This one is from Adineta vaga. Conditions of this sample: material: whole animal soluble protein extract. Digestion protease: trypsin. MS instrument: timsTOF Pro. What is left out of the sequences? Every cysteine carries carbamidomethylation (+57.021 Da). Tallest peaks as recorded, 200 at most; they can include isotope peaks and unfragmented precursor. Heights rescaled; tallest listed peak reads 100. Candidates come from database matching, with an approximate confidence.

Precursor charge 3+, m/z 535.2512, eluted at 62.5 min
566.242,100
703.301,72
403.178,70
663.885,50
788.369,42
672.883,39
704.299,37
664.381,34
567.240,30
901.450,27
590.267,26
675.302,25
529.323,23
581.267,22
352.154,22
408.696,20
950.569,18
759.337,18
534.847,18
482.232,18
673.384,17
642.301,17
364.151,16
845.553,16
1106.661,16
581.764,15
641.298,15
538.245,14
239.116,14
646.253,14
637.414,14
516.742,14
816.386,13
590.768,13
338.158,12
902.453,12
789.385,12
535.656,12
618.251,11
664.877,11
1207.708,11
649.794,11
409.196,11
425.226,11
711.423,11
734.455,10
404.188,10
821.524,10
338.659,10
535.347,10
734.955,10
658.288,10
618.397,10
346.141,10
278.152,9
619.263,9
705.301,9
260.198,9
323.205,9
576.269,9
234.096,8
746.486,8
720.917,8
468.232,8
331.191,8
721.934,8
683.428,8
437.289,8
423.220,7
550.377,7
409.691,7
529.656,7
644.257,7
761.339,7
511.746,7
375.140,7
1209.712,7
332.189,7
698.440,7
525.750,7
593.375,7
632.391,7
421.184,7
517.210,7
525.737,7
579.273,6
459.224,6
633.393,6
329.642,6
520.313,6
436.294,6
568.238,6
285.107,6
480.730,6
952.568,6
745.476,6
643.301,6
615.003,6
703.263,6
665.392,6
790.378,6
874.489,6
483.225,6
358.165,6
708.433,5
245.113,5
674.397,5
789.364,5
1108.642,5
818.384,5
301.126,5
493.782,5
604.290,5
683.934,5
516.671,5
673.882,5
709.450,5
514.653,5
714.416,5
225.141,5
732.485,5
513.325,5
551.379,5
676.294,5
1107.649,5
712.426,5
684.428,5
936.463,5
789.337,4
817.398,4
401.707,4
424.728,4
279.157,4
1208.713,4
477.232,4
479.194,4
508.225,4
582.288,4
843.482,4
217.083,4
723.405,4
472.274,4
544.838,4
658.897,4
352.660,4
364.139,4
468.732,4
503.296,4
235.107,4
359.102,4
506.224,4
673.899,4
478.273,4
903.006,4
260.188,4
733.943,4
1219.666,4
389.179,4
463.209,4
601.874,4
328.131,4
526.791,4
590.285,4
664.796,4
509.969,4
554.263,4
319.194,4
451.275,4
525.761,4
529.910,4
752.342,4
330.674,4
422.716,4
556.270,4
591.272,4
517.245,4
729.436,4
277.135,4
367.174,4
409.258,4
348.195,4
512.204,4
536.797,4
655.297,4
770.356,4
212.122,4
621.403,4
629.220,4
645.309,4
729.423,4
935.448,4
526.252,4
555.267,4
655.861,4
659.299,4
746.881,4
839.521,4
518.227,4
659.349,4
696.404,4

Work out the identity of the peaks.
{"278.15": "y2", "425.23": "y3", "554.26": "y4", "641.30": "y5", "788.37": "y6", "901.45": "y7", "403.18": "b3", "566.24": "b4", "703.30": "b5", "352.15": "b5 2+", "816.39": "b6", "408.70": "b6 2+", "482.23": "b7 2+", "525.75": "b8 2+", "590.27": "b9 2+", "770.36": "y6-H2O", "649.79": "y10-H2O 2+", "516.74": "b8-H2O 2+", "581.27": "b9-H2O 2+", "655.30": "b10-NH3 2+", "538.25": "a4", "675.30": "a5", "346.14": "internal FSE-H2O", "348.20": "internal LFS", "364.15": "internal FSE", "409.20": "b6 2+ isotope", "517.25": "b8-H2O 2+ isotope", "526.25": "b8 2+ isotope", "581.76": "b9-H2O 2+ isotope", "590.77": "b9 2+ isotope", "591.27": "b9 2+ 2nd isotope", "704.30": "b5 isotope", "705.30": "b5 2nd isotope", "902.45": "y7 isotope"}

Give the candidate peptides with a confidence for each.
RMDYHLFSEFMK, very high, 99%

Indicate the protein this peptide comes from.
EF-hand domain-containing protein (EDS130_LOCUS7096, A0A814GRF2, Adineta ricciae), residues 162 to 173 (shared; other genes: 1).